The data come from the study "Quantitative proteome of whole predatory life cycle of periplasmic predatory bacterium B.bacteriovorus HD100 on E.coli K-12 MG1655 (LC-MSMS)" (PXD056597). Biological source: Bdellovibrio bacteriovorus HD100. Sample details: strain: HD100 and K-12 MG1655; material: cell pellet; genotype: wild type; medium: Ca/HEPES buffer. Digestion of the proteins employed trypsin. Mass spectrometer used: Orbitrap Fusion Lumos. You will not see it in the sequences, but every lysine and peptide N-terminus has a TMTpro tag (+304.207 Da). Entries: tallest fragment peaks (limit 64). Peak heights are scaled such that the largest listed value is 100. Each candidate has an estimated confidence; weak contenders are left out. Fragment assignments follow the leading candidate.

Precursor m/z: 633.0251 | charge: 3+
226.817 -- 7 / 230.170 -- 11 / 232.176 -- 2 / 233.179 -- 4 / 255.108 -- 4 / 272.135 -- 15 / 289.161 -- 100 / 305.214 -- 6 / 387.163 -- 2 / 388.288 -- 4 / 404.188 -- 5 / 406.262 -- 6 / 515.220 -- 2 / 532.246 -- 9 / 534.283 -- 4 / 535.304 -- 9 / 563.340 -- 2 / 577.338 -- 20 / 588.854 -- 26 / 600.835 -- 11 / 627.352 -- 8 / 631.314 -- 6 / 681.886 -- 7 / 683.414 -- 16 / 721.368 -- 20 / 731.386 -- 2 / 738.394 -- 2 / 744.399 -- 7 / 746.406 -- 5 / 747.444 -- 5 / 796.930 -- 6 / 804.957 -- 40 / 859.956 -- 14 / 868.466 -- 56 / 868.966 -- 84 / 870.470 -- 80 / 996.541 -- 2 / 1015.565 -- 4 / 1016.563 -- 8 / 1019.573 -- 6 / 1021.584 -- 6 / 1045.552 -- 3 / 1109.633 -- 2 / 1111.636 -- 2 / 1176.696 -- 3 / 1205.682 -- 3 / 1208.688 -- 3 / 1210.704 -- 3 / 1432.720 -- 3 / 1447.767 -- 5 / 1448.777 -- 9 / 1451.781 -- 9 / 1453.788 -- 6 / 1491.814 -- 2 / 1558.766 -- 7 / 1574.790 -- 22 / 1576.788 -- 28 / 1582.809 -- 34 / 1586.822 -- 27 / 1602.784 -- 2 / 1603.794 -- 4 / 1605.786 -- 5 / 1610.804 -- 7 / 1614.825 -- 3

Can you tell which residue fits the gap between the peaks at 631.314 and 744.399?
The gap is 113.085, which matches leucine or isoleucine (L/I), residue mass 113.084.

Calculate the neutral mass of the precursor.
1896.053 Da, found by subtracting 1.00728 from the m/z and multiplying the difference by 3.

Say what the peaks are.
y2 +NR at 289.161; y3 +D at 404.188; y4 +Q at 532.246; y5 +V at 631.314; y6 +L at 744.399; y7 +K at 1176.696; y7 2+ at 588.854; y9 2+ +AD at 681.886; y10 +E at 1491.814; y10 2+ at 746.406; b1 +T at 406.262; b2 +E at 535.304; b4 +AD at 721.368; b5 2+ +K at 577.338; b7 2+ +LV at 683.414; b8 2+ +Q at 747.444; b9 2+ +D at 804.957; y2-NH3 at 272.135; y3-NH3 at 387.163; y4-NH3 at 515.220; prec-NH3 3+ at 627.352; cleaved tag at 305.214

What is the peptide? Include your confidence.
{"TEADKLVQDNR": 0.99}

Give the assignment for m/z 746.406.
Ion: y10 2+. m/z: 746.406. Corresponds to the last 10 residues (EADKLVQDNR), charge 2+.

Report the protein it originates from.
ATP synthase subunit b (atpF, Q6MGM2), residues 102 to 112.